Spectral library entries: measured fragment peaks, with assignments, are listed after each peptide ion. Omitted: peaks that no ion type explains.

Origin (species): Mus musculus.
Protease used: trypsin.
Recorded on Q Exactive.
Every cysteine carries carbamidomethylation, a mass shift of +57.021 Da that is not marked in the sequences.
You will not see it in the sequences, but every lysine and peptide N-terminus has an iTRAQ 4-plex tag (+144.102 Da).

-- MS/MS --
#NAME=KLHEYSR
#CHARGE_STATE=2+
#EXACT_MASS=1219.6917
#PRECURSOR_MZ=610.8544
110.071; 10 = immonium H
136.076; 8 = immonium Y
145.108; 9 = tag ion
158.092; 13 = y1-NH3
175.119; 81 = y1
245.124; 17 = y2-NH3
251.150; 12 = LH internal
262.151; 17 = y2
267.108; 15 = HE internal
380.192; 14 = LHE internal
398.749; 76 = b4++
408.187; 11 = y3-NH3
417.305; 28 = b1
425.214; 70 = y3
480.281; 30 = b5++
502.394; 10 = a2
514.791; 14 = b6-H2O++
523.798; 9 = b6++
530.390; 24 = b2
554.256; 35 = y4
601.848; 34 = precursor-H2O++
602.344; 34 = precursor-NH3++
639.455; 24 = a3
667.450; 29 = b3
674.289; 12 = y5-NH3
691.316; 74 = y5
768.497; 16 = a4
796.492; 43 = b4
804.400; 100 = y6
931.563; 9 = a5
959.555; 13 = b5
1028.576; 10 = b6-H2O
1046.592; 10 = b6
Confidence: confident